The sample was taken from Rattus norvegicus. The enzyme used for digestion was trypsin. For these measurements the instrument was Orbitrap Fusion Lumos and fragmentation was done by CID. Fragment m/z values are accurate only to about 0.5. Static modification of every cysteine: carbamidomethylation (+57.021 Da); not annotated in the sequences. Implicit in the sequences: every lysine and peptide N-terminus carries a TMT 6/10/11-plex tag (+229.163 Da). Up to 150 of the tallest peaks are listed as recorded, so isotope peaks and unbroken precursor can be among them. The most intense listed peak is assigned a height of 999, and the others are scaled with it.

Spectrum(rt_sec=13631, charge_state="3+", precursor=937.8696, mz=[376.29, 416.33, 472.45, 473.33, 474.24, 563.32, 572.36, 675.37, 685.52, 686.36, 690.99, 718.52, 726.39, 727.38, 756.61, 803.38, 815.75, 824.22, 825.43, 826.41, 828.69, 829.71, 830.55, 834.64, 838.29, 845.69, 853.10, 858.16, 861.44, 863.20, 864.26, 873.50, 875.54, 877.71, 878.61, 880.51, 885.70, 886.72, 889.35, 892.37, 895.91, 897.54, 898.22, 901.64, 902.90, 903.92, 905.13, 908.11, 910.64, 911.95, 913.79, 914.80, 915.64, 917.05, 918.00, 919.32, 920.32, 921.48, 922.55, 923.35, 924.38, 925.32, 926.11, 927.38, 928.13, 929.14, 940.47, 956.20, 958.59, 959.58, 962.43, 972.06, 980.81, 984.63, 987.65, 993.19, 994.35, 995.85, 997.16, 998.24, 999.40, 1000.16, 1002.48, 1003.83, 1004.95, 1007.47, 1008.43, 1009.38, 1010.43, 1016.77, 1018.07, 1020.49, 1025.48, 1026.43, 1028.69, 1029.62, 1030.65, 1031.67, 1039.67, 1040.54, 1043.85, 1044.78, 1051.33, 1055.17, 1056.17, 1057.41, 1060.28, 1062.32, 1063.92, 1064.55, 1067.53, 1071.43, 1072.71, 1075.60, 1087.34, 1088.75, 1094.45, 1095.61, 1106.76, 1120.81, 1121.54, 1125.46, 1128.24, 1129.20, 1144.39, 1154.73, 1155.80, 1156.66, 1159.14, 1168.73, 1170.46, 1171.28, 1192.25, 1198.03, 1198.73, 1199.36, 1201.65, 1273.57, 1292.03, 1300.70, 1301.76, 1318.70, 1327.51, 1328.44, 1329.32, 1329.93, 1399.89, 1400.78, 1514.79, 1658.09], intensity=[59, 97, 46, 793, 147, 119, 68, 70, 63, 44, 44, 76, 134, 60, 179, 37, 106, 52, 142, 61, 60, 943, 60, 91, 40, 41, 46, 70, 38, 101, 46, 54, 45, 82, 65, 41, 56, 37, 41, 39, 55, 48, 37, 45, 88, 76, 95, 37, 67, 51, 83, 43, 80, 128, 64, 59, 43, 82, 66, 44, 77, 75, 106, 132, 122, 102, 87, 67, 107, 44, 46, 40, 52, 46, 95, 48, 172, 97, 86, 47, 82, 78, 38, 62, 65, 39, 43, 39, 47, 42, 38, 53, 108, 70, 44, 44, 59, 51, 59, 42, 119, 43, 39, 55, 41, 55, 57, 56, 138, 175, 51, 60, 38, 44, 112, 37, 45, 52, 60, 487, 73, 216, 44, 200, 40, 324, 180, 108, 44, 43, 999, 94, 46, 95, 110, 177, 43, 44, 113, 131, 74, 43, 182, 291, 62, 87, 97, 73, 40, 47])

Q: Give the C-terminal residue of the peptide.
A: K (lysine).

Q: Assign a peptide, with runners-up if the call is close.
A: WFYVDFGGVKPVGSELVPK
Confidence: 0.99

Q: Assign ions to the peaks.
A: y1 376.29, b1 416.33, y2 473.33, y2 13C 474.24, b2 563.32, y3 572.36, y4 685.52, b3 726.39, b3 13C 727.38, y10^2 756.61, b4 825.43, b4 13C 826.41, b10^2 829.71, y12^2 834.64, y13^2 863.20, y6 901.64, b5 940.47, y7 958.59, y7 13C 959.58, y15^2 994.35, b14^2 999.40, y8-18 1039.67, y8-18 13C 1040.54, y16^2 1043.85, b15^2 1064.55, b16^2 1120.81, y17^2 1125.46, y9 1154.73, y9 13C 1155.80, b17^2 1170.46, y18^2 1198.73, b8 1201.65, b9 1300.70, b9 13C 1301.76

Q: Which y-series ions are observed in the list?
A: y1, y2, y3, y4, y6, y7, y9, y10, y12, y13, y15, y16, y17 and y18.

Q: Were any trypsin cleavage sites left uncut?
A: Missed cleavages: none.